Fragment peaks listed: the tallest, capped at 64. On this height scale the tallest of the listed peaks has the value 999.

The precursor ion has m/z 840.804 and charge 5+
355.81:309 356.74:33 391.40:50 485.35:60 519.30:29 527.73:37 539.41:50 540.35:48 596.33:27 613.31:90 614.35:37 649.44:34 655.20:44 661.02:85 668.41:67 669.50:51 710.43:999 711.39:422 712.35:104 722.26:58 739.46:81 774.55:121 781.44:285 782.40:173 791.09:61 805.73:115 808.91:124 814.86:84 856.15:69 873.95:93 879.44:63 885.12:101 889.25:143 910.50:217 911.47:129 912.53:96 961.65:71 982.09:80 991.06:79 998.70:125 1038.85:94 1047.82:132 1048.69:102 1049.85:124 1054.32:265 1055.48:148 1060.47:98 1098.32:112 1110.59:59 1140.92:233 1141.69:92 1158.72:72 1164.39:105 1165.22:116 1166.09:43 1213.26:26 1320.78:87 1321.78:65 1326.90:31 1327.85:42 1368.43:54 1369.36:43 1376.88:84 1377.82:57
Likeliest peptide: N(+0.98)PFNKPNIETGENHN(+0.98)GQSISNENDVKPISIEAPQFYR (confidence 0.25); alternatively NPFN(+0.98)KPNIETGENHN(+0.98)GQSISNENDVKPISIEAPQFYR (confidence 0.10); alternatively NPFNKPN(+0.98)IETGENHN(+0.98)GQSISNENDVKPISIEAPQFYR (confidence 0.10); alternatively NPFNKPNIETGEN(+0.98)HN(+0.98)GQSISNENDVKPISIEAPQFYR (confidence 0.05)
Too few site-determining ions to place the modification firmly.
Fragment assignments, taking the likeliest candidate: y5++ = 355.81 | y6++ = 391.40 | y3+ = 485.35 | y4-NH3+ = 596.33 | y4+ = 613.31 | y4+ isotope = 614.35 | y11++ or b18+++ = 661.02 | y5+ = 710.43 | y5+ isotope = 711.39 | y13++ = 774.55 | y6+ = 781.44 | y6+ isotope = 782.40 | b22+++ = 808.91 | y15++ = 889.25 | y7+ = 910.50 | y7+ isotope = 911.47 | b18-H2O++ = 982.09 | b19++ = 1047.82 | y18++ = 1054.32 | b31+++ = 1140.92 | b32+++ = 1164.39 | y11+ = 1320.78 | y11+ isotope = 1321.78 | b25++ = 1376.88

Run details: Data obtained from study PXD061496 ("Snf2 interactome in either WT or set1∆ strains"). The biological source of the sample is Saccharomyces cerevisiae. The sample: material: Snf2-GFP affinity purification; extract: GFP nanobody pull-down, in-gel trypsin digest. The peptides come from proteins digested with trypsin. Instrument | Orbitrap Fusion. MS2 resolution: low (0.5 m/z tolerance).